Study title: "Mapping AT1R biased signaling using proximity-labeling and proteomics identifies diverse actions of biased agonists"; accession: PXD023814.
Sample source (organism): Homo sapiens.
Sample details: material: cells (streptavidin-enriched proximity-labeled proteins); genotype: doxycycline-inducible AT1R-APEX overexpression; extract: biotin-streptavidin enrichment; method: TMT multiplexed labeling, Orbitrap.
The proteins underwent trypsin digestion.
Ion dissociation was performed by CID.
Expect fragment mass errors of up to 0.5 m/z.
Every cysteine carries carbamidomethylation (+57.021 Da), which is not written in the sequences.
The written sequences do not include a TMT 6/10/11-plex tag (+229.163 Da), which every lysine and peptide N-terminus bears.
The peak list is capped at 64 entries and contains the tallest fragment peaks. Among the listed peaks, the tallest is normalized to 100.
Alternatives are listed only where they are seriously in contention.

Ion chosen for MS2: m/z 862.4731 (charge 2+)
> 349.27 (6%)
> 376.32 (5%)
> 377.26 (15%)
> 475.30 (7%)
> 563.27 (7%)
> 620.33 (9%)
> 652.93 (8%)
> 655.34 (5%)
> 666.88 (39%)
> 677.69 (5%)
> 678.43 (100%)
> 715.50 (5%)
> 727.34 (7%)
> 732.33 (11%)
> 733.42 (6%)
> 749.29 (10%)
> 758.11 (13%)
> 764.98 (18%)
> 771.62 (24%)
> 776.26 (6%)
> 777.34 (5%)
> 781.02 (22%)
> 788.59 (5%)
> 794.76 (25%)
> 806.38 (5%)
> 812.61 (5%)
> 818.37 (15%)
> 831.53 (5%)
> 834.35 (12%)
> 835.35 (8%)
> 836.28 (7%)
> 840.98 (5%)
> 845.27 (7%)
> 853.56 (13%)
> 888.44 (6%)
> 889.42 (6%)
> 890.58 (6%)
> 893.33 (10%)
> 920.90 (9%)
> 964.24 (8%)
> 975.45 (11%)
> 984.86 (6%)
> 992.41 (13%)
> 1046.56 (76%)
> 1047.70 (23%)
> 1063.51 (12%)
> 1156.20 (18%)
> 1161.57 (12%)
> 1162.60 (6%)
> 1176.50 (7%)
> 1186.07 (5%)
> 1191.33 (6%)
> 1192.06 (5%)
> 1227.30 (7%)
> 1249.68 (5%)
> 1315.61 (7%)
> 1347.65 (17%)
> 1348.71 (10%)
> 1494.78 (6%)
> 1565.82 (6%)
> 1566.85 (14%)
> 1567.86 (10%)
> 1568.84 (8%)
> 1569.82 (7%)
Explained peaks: [(732.33, "y(6)"), (831.53, "y(7)"), (888.44, "y(8)"), (975.45, "y(9)"), (1046.56, "y(10)"), (1161.57, "y(11)"), (1347.65, "y(12)"), (377.26, "b(1)"), (563.27, "b(2)"), (678.43, "b(3)"), (749.29, "b(4)"), (893.33, "b(6)"), (992.41, "b(7)"), (1063.51, "b(8)"), (1176.50, "b(9)"), (666.88, "b(10)(2+)"), (818.37, "b(5)-H2O"), (1315.61, "b(10)-NH3"), (349.27, "a(1)"), (853.56, "precursor-H2O(2+)"), (733.42, "y(6)+i"), (1047.70, "y(10)+i"), (1162.60, "y(11)+i"), (1348.71, "y(12)+i")]
Top hit: FWDASGVALRPLY
Match confidence: 99%
Other candidates: n/a
Modifications: only the fixed ones
Chemical formula: C80[13C]4H123N18[15N]O20
Calculated mass: 1722.9296 Da
Protein's organism: Homo sapiens
Neutral mass: 1722.932 Da
Specificity: one end was not made by the enzyme